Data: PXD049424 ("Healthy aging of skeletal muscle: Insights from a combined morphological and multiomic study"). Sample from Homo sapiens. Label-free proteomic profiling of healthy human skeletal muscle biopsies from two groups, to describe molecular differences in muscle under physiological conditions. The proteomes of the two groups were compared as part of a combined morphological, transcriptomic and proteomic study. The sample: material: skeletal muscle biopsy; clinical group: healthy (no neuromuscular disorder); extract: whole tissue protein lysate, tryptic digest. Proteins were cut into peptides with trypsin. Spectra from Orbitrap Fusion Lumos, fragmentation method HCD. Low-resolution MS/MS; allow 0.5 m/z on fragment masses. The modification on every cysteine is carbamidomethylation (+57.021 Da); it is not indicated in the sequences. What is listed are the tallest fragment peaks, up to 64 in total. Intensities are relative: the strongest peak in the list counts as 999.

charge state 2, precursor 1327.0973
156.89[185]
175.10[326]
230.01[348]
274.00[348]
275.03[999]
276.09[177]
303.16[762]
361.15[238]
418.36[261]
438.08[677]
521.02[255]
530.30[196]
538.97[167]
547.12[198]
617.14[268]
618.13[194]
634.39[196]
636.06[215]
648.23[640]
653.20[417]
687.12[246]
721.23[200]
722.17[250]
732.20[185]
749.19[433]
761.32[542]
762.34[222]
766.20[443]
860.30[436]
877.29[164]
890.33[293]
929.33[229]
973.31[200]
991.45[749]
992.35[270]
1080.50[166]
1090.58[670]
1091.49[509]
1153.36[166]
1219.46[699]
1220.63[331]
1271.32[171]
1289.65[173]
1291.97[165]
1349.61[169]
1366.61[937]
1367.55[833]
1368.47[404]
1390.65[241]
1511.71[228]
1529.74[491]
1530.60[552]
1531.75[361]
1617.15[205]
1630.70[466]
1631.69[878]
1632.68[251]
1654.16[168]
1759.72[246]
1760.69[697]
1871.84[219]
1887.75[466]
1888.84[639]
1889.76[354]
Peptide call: CNYTNIQETYFEVTELTEDQR
Chance of being right: 0.99
Modified residues: only the fixed ones
Formula: C113H169N29O43S
Monoisotopic mass: 2652.1650 Da
Backbone bonds with an ion: 18 of 20
Protein: Titin (TTN, Q8WZ42)
Species: Homo sapiens
Observed mass: 2652.180 Da
Order taken from the database: C1-N2, E18-D19
Marked peaks: 175.10 y1+; 303.16 y2+; 547.12 y4+; 648.23 y5+; 761.32 y6+; 890.33 y7+; 991.45 y8+; 1090.58 y9+; 1219.46 y10+; 1366.61 y11+; 1529.74 y12+; 1630.70 y13+; 1759.72 y14+; 1887.75 y15+; 275.03 b2+; 438.08 b3+; 538.97 b4+; 653.20 b5+; 766.20 b6+; 973.31 y8-H2O+; 1349.61 y11-NH3+; 1511.71 y12-H2O+; 521.02 b4-H2O+; 636.06 b5-NH3+; 749.19 b6-NH3+; 877.29 b7-NH3+; 762.34 y6+ isotope; 992.35 y8+ isotope; 1091.49 y9+ isotope; 1220.63 y10+ isotope; 1367.55 y11+ isotope; 1530.60 y12+ isotope; 1888.84 y15+ isotope